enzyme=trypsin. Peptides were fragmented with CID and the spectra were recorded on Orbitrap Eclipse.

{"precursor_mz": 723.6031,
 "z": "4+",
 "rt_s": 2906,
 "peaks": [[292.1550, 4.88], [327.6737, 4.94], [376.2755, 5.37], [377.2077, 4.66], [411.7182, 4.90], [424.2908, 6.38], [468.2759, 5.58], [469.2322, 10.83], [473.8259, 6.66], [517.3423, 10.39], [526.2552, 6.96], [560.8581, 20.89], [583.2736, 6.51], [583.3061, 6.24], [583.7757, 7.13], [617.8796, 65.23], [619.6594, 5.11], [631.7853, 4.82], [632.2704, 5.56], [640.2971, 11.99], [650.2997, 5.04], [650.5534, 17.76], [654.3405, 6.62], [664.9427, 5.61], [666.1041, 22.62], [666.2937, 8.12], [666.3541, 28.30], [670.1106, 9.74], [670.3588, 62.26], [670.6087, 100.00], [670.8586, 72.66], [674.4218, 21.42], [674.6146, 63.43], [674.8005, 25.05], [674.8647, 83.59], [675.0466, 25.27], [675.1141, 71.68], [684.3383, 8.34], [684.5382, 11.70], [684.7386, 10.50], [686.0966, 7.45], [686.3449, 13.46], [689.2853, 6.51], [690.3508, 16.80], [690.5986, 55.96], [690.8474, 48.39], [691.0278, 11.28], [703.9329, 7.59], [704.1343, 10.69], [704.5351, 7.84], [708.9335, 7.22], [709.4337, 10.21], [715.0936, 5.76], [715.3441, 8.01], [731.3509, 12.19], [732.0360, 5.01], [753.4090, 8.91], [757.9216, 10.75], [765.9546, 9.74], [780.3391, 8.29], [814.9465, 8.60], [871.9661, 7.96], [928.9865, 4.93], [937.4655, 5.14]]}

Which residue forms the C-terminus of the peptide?
K (lysine).

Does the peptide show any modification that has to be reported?
Yes: a TMT 6/10/11-plex tag on the N-terminus, phosphorylation on S6, phosphorylation on S11, a TMT 6/10/11-plex tag on K18 and a TMT 6/10/11-plex tag on K19.

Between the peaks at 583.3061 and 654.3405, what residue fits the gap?
gap=71.0344; residue=alanine (A); residue mass=71.0371

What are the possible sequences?
1) (+229.16)-THDAVS(+79.97)DNNNS(+79.97)INSSVNK(+229.16)K(+229.16) | 0.99

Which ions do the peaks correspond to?
376.28 [y1]; 424.29 [y3^2]; 473.83 [y4^2]; 517.34 [y5^2]; 560.86 [y6^2]; 617.88 [y7^2]; 674.42 [y8^2]; 757.92 [y9^2]; 814.95 [y10^2]; 871.97 [y11^2]; 928.99 [y12^2]; 619.66 [y12^3]; 468.28 [b2]; 583.31 [b3]; 292.16 [b3^2]; 654.34 [b4]; 327.67 [b4^2]; 753.41 [b5]; 377.21 [b5^2]; 632.27 [b9^2]; 689.29 [b10^2]; 708.93 [y9-H3PO4^2]; 765.95 [y10-H3PO4^2]; 411.72 [b6-H3PO4^2]; 937.47 [b7-H3PO4]; 469.23 [b7-H3PO4^2]; 526.26 [b8-H3PO4^2]; 583.27 [b9-H3PO4^2]; 640.30 [b10-H3PO4^2]; 780.34 [b12-H3PO4^2]; 583.78 [b9-H3PO4^2 13C]; 709.43 [y9-H3PO4^2 13C]

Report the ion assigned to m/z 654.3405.
m/z 654.3405 corresponds to b4, i.e. the first 4 residues (THDA), charge 1+.

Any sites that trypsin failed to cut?
It contains 1, located after K18.